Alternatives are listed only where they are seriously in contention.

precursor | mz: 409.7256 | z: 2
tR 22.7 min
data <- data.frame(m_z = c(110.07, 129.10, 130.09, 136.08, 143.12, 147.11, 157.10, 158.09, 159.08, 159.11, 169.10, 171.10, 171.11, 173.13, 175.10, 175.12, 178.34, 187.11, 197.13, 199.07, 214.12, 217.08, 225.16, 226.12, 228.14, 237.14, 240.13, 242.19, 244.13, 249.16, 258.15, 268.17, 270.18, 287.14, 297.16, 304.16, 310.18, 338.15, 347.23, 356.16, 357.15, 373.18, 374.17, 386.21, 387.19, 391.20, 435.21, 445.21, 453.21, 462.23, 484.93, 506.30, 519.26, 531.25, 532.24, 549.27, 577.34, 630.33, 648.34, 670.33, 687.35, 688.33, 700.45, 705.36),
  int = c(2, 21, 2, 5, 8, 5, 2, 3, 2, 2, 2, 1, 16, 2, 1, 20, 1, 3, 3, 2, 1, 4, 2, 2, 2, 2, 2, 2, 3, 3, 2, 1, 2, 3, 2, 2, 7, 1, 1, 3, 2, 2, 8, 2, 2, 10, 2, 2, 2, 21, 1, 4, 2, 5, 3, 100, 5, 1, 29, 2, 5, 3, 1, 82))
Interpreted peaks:
549.27 y5
705.36 y7
648.34 y6
462.23 y4
129.10 internal-GV-CO
175.12 y1
171.11 b2
391.20 y3
143.12 a2
374.17 y3-NH3
687.35 y7-H2O
531.25 y5-H2O
217.08 internal-SE
244.13 internal-GVS
158.09 y1-NH3
532.24 y5-NH3
688.33 y7-NH3
187.11 internal-VS
287.14 y2-NH3
226.12 internal-GVS-H2O
304.16 y2
157.10 internal-GV
159.11 internal-VS-CO
169.10 internal-VS-H2O
445.21 y4-NH3
159.08 internal-SA
242.19 a3
258.15 internal-VSA
270.18 b3
199.07 internal-SE-H2O
630.33 y6-H2O
Sequences that fit:
* LGVSASER - high
Mods: none | Molecular formula: C33H59N11O13 | Precursor error: +8.9 ppm | Bond coverage: 7 of 7 | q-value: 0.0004 | Species: Homo sapiens | Neutral mass: 817.437 Da

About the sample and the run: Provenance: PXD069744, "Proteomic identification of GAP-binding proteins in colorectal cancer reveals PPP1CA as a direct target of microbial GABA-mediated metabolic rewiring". Sample source (organism): Homo sapiens. Recorded for this sample: strain: RKO; material: cell lysate; health: colorectal cancer; treatment: vehicle (DMSO). Proteins were subjected to digestion with trypsin. Which instrument and fragmentation? Orbitrap Fusion Lumos and HCD.